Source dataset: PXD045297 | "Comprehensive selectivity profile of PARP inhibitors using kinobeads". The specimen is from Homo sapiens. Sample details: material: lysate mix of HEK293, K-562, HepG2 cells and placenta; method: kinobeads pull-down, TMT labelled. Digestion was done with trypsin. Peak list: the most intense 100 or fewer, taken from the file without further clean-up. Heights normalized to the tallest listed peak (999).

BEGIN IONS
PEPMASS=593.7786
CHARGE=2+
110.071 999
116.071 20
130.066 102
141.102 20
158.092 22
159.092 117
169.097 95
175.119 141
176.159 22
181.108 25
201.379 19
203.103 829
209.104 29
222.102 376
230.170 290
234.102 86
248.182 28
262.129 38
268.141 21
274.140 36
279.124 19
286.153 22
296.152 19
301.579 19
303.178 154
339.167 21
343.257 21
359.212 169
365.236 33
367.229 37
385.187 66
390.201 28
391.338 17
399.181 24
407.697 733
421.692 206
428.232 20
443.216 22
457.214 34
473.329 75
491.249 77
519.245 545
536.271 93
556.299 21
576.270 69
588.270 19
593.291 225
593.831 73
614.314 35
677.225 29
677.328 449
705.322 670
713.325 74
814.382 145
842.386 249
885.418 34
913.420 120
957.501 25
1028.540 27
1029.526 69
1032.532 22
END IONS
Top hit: [+229.1629]-EC[+57.0215]WHAAPS
Confidence: highly likely, 95%
Chemical formula: C49[13C]4H76N13[15N]O15S
Theoretical neutral mass: 1185.5440 Da
Error: -1.1 ppm
Intensity explained: 63%
Bond coverage: 6 of 7
Precursor neutral mass: 1185.543 Da
Interpreted peaks: 110.071 [immonium H] | 141.102 [AP-CO internal] | 159.092 [immonium W] | 169.097 [AP internal] | 181.108 [HA-CO internal] | 203.103 [y2] | 209.104 [HA internal] | 230.170 [tag ion] | 274.140 [y3] | 359.212 [b1] | 421.692 [b4 2+] | 457.214 [b5 2+] | 491.249 [a2] | 519.245 [b2] | 677.328 [a3] | 705.322 [b3] | 814.382 [a4] | 842.386 [b4] | 913.420 [b5]